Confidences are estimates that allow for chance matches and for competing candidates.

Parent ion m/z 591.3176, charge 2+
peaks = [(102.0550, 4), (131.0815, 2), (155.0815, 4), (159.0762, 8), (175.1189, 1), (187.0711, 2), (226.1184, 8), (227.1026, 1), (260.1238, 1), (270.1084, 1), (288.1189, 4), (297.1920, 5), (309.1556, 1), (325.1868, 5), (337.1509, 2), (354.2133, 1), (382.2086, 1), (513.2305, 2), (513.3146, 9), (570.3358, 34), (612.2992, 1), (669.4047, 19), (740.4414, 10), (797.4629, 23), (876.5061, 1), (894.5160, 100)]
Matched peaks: 175.1189 y1, 513.3146 y5, 570.3358 y6, 669.4047 y7, 740.4414 y8, 797.4629 y9, 894.5160 y10, 159.0762 b2, 288.1189 b3, 513.2305 b6, 612.2992 b7, 270.1084 b3-H2O, 131.0815 a2, 260.1238 a3, 155.0815 int. PG, 187.0711 int. GQ(deam), 226.1184 int. PGA, 227.1026 int. Q(deam)P, 325.1868 int. PGAV, 382.2086 int. PGAVG
Top hit: TGQ(deam)PGAVGPAGIR [0.99]
Modifications: deamidation on Q3 | Calculated monoisotopic mass: 1180.6200 Da | Precursor error: +0.5 ppm | Bond coverage: 8 of 12 | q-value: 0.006 | Source protein: Collagen type I alpha 2 chain (COL1A2, A0A8C6E6G6) | Measured neutral mass: 1180.621 Da | Residues the ladder does not order: T1-G2, P9-I12

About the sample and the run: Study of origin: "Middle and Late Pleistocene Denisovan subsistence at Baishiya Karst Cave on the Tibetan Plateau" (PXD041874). Palaeoproteomic (ZooMS and shotgun LC-MS/MS) study of the Pleistocene faunal assemblage from a cave on the Tibetan Plateau, used to identify animal taxa and a hominin rib and to study Denisovan subsistence. Modern reference bones of mammal species living in or around the Tibetan Plateau were analysed by LC-MS/MS to build a collagen peptide reference database for taxonomic identification. Sample details: material: bone; setting: modern reference specimen. The peptides result from digestion with trypsin. Run on Orbitrap Exploris 480.